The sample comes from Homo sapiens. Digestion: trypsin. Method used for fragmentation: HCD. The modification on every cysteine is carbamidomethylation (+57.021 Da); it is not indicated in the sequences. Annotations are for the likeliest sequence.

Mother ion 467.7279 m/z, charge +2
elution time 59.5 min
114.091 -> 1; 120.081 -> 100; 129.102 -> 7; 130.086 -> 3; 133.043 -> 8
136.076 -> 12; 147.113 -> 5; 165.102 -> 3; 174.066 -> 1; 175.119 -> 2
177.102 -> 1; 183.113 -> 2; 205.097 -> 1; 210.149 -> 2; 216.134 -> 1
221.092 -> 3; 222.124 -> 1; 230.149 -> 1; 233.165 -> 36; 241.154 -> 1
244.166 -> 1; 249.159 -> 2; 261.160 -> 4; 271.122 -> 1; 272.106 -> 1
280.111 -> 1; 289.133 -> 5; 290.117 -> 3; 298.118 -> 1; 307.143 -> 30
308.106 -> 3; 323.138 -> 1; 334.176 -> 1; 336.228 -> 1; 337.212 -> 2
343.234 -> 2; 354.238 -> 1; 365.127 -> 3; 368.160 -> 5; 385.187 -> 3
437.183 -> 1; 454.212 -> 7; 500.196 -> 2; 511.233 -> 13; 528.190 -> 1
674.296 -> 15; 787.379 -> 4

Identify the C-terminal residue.
K, that is, lysine.

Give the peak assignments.
m/z 147.113: y1
m/z 307.143: y2
m/z 454.212: y3
m/z 511.233: y4
m/z 674.296: y5
m/z 787.379: y6
m/z 261.160: b2
m/z 129.102: y1-H2O
m/z 130.086: y1-NH3
m/z 289.133: y2-H2O
m/z 290.117: y2-NH3
m/z 437.183: y3-NH3
m/z 233.165: a2
m/z 177.102: internal GF-CO
m/z 205.097: internal GF
m/z 221.092: internal YG
m/z 280.111: internal FC-CO
m/z 308.106: internal FC
m/z 334.176: internal LYG
m/z 365.127: internal GFC
m/z 368.160: internal YGF
m/z 528.190: internal YGFC
m/z 120.081: imm(F)
m/z 133.043: imm(C(cam))
m/z 136.076: imm(Y)

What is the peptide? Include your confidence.
FLYGFCK
Conf.: 0.99

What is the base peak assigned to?
The ion observed at m/z 120.081 is imm(F). It represents the immonium ion of phenylalanine.